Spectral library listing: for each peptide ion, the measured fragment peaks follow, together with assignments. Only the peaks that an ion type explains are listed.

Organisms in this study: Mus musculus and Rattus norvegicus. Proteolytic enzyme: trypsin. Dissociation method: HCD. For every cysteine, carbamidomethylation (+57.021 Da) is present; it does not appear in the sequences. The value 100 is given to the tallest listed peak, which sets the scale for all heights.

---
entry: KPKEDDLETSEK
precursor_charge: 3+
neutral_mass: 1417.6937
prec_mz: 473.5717
mzs: [102.055,129.102,130.086,147.113,226.154,258.145,276.157,348.664,357.178,363.186,464.231,575.264,581.290,593.280,636.797,645.803,696.327,706.361,713.344,826.427,1065.457]
intensities: [19.7,100.0,16.3,33.4,11.2,11.3,9.4,12.7,8.5,12.6,56.4,20.2,8.8,32.0,11.8,20.2,9.4,11.1,23.9,10.5,10.2]
ion: ["imm E","y1-H2O","y1-NH3","y1","b2","y2-H2O","y2","b6-NH3^2+","b6^2+","y3","y4","y5-H2O","b5-NH3","y5","b11^2+","y11^2+","b6-NH3","y6","b6","b7","y9"]
Estimated confidence: 0.99

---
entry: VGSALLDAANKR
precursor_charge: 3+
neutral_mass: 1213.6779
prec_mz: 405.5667
mzs: [129.102,157.097,175.119,329.182,394.224,450.765,488.296,558.311,559.329,674.357,675.353,787.441]
intensities: [78.0,24.1,66.1,17.6,16.8,17.4,16.4,17.1,51.3,100.0,17.5,71.4]
ion: ["a2","b2","y1","GSAL internal","y7^2+","y8^2+","y4","y11^2+","y5","y6","y6 13C","y7"]
Estimated confidence: 0.99